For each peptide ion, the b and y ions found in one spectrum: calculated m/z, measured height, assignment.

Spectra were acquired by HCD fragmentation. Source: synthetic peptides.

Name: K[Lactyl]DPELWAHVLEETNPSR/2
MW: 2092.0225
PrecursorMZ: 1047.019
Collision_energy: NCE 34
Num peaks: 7
175.119 11 y1
262.151 6 y2
316.150 5 b2
413.203 3 b3
542.246 5 b4
703.337 100 y6
1519.743 2 b12

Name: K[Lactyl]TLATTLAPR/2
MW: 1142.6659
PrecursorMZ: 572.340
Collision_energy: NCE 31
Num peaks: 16
175.119 11 y1
272.172 26 y2
302.171 45 b2
329.698 1 y6 2+
343.209 21 y3
401.239 4 b7 2+
415.255 26 b3
456.293 11 y4
486.292 5 b4
557.341 20 y5
587.340 3 b5
658.388 63 y6
729.425 61 y7
801.472 1 b7
842.509 100 y8
943.557 35 y9

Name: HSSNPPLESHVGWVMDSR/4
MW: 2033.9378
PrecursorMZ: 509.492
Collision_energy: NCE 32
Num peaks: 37
175.119 15 y1
225.098 23 b2
254.613 2 y4 2+
262.117 10 b5 2+
262.151 100 y2
310.643 7 b6 2+
377.178 13 y3
395.860 1 b11 3+
426.173 87 b4
475.222 1 b9 2+
504.914 5 y13 3+
508.218 32 y4
509.916 7 b14 3+
523.226 11 b5
537.265 7 y14 3+
543.752 5 b10 2+
543.761 5 y9 2+
575.279 2 y15 3+
587.277 7 y10 2+
593.286 3 b11 2+
604.290 5 y16 3+
607.287 10 y5
621.797 3 b12 2+
651.798 3 y11 2+
708.340 4 y12 2+
714.836 3 b13 2+
756.867 19 y13 2+
764.371 2 b14 2+
793.366 4 y6
805.393 5 y14 2+
850.388 33 y7
949.437 14 b9
949.447 14 y17 2+
949.456 14 y8
1086.496 5 b10
1086.515 5 y9
1173.547 4 y10

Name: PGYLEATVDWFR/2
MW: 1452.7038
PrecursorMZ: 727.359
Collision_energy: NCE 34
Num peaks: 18
155.081 73 b2
175.119 24 y1
318.145 97 b3
322.187 7 y2
431.229 13 b4
508.267 66 y3
560.271 10 b5
623.294 13 y4
631.309 5 b6
722.362 15 y5
732.356 2 b7
823.410 39 y6
894.447 83 y7
946.452 2 b9
1023.489 100 y8
1136.573 60 y9
1299.637 24 y10
1356.658 47 y11

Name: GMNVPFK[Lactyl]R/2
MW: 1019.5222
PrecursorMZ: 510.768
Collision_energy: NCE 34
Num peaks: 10
175.119 12 y1
189.069 14 b2
303.112 25 b3
310.182 7 y4 2+
375.235 3 y2
402.181 2 b4
522.303 5 y3
619.356 100 y4
718.425 8 y5
832.468 13 y6

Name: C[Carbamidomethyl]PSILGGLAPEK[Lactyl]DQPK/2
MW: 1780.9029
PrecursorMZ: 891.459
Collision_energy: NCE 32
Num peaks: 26
147.113 17 y1
244.166 30 y2
258.091 1 b2
372.224 3 y3
458.207 1 b4
487.251 23 y4
492.753 8 y8 2+
549.295 4 y9 2+
606.317 5 y11 2+
628.312 20 b6
648.337 7 b12 2+
685.334 1 b7
687.367 14 y5
811.443 2 y15 2+
869.455 5 b9
913.463 83 y7
984.500 53 y8
1097.584 13 y9
1154.605 33 y10
1211.627 67 y11
1324.711 100 y12
1410.693 5 b13
1437.795 4 y13
1524.827 4 y14
1538.752 14 b14
1621.880 2 y15

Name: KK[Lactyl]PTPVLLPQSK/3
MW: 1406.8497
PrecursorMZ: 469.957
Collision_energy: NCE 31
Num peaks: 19
147.113 100 y1
230.132 10 y4 2+
234.145 8 y2
286.674 5 y5 2+
312.689 20 b5 2+
329.218 5 b2
362.224 12 b6 2+
418.766 4 b7 2+
426.271 4 b3
459.256 87 y4
475.308 2 b8 2+
527.319 12 b4
572.340 20 y5
624.372 2 b5
685.424 39 y6
723.440 18 b6
784.493 6 y7
836.524 14 b7
949.608 1 b8